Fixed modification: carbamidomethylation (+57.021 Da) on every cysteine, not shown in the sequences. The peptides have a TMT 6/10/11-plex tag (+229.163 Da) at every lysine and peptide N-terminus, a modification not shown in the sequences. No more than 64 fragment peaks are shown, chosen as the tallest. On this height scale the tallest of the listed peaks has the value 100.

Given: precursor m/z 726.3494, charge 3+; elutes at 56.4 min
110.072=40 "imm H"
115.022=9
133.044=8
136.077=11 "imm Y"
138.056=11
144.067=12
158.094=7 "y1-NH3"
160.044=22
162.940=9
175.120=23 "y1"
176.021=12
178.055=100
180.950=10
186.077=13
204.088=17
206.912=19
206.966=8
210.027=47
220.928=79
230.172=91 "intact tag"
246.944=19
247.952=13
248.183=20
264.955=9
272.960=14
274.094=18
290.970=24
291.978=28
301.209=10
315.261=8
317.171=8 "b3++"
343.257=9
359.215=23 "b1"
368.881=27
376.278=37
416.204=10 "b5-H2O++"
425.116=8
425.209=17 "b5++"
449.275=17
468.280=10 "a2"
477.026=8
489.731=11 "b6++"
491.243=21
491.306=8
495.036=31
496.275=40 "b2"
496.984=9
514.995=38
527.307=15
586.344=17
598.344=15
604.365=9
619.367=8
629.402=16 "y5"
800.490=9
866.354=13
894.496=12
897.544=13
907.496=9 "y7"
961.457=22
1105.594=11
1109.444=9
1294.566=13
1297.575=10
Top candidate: EHHTDEYEYDELIVR
Posterior probability: 0.99
Alternatives: none
Chemical formula: C93[13C]4H142N23[15N]O33
Calculated monoisotopic mass: 2176.0276 Da
Error: -0.5 ppm
Cleavages seen: 8 of 14
Observed mass: 2176.026 Da
Order not fixed by the main ion series: T4-D5, Y7-E8, Y9-D10, E11-V14

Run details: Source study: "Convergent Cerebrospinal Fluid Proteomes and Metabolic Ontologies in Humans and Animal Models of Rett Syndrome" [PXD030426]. Species in the dataset: Homo sapiens and Rattus norvegicus. Tissue lysed in 8 M urea Tris buffer with protease and phosphatase inhibitors, trypsin digested overnight, TMT labelled and pooled; analysed on Orbitrap Fusion Lumos. Digestion of the proteins employed trypsin. These are HCD spectra acquired on Orbitrap Fusion Lumos.